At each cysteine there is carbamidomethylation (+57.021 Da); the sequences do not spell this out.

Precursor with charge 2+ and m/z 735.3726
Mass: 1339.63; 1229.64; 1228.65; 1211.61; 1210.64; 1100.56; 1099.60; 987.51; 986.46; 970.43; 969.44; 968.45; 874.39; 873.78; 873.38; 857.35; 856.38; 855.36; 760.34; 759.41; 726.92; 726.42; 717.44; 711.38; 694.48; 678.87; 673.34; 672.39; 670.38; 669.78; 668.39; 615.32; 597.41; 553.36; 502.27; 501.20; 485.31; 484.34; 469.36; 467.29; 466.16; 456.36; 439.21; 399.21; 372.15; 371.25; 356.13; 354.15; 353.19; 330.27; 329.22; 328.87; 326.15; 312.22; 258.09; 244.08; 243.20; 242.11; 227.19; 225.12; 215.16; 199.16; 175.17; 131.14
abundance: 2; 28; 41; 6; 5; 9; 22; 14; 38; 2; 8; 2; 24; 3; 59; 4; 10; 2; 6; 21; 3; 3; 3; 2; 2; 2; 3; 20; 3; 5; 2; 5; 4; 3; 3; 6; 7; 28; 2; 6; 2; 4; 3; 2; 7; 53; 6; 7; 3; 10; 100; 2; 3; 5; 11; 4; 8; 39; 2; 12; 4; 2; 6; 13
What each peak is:
| m/z | ion |
|---|---|
| 175.17 | y1 |
| 329.22 | y3 |
| 501.20 | y5 |
| 615.32 | y6 |
| 672.39 | y7 |
| 759.41 | y8 |
| 873.38 | y9 |
| 986.46 | y10 |
| 1099.60 | y11 |
| 1228.65 | y12 |
| 678.87 | y13²⁺ |
| 242.11 | b2 |
| 371.25 | b3 |
| 484.34 | b4 |
| 597.41 | b5 |
| 711.38 | b6 |
| 215.16 | y2-NH3 |
| 312.22 | y3-NH3 |
| 856.38 | y9-NH3 |
| 968.45 | y10-H2O |
| 1211.61 | y12-NH3 |
| 1339.63 | y13-NH3 |
| 225.12 | b2-NH3 |
| 353.19 | b3-H2O |
| 354.15 | b3-NH3 |
| 467.29 | b4-NH3 |
| 694.48 | b6-NH3 |
| 456.36 | a4 |
| 726.42 | parent-H2O²⁺ |
| 372.15 | b3 M+1 |
| 485.31 | b4 M+1 |
| 673.34 | y7 M+1 |
| 760.34 | y8 M+1 |
| 857.35 | y9-NH3 M+1 |
| 987.51 | y10 M+1 |
| 1100.56 | y11 M+1 |
| 1229.64 | y12 M+1 |
Best candidate: IQELINSGNGDPGR
Estimated confidence: high, 99%
Chemical formula: C60H100N20O23 | Calculated monoisotopic mass: 1468.7270 Da | Explained intensity: 81% | Source protein: Chromosome segregation ATPase-like protein (Nmar_0754, A9A4G1) | Species: Nitrosopumilus maritimus | Measured neutral mass: 1468.731 Da

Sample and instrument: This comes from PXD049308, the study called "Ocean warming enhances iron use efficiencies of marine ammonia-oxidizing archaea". The sample was taken from Nitrosopumilus maritimus SCM1. Experimental condition: strain: SCM1; material: whole cells; medium: trace metal clean medium with 1 mM ammonia. The enzyme used for digestion was trypsin. Instrument for these spectra: Orbitrap Fusion. Fragments were measured at unit resolution, so match them within 0.5 m/z.